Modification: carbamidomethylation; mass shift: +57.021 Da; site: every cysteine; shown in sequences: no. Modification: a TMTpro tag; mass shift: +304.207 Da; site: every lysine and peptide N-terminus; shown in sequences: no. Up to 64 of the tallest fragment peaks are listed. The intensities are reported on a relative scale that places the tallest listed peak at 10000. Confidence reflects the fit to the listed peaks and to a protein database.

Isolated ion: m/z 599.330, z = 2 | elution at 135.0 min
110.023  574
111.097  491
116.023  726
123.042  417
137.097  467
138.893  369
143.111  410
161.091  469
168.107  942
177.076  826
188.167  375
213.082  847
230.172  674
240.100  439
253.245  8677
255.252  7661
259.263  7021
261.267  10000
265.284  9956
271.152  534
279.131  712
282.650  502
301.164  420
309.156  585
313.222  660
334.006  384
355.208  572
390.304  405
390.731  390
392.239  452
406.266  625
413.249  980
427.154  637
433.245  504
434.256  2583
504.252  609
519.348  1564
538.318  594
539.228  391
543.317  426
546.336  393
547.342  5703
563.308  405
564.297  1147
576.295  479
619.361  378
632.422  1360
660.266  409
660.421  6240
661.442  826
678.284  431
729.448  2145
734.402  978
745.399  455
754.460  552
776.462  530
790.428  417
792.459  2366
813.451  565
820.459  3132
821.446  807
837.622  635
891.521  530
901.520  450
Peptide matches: {"EIICVPY": "45%", "ELICVPY": "45%"}
The I/L forms fit the peaks equally well.
Measured neutral mass: 1196.645 Da
Identified fragments, assuming the first: 660.421 is b3, 547.342 is b2, 820.459 is b4, 434.256 is b1, 792.459 is a4, 519.348 is a2, 632.422 is a3, 279.131 is y2, 406.266 is a1, 901.520 is b5-H2O

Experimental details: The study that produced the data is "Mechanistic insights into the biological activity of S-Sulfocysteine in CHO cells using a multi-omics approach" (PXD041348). Species: Cricetulus griseus. Sample conditions: run type: fraction series; strain: CHO-K1 GS; material: cells; extract: tryptic peptides, high pH reversed-phase fraction; fraction: fraction 2. Cleavage enzyme: trypsin. Spectrometer: timsTOF Pro.